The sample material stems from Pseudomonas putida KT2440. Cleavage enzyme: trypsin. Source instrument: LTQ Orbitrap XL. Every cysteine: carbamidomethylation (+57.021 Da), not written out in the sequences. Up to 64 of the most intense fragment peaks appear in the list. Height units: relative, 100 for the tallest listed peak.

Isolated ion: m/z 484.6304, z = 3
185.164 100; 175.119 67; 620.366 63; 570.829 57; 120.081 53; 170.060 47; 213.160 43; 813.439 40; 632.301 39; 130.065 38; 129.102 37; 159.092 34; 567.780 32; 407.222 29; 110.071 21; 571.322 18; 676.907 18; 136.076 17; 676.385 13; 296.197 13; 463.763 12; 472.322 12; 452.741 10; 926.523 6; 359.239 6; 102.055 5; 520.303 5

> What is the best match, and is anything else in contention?
1. VLVTLLHEMIKR (firm)

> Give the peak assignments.
175.119: y_1 +R
676.385: y_5
813.439: y_6 +H
407.222: y_6²⁺
926.523: y_7 +L
463.763: y_7²⁺
520.303: y_8²⁺ +L
570.829: y_9²⁺ +T
620.366: y_10²⁺ +V
676.907: y_11²⁺ +L
213.160: b_2 +VL
185.164: a_2
102.055: imm E
110.071: imm H

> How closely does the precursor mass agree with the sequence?
Compared with the calculated m/z (484.6304), the error amounts to 0.0 ppm.

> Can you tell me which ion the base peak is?
The m/z 185.164 peak is a_2, meaning the first 2 residues (VL), charge 1+, minus CO.

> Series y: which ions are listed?
y1, y5, y6, y7, y8, y9, y10 and y11.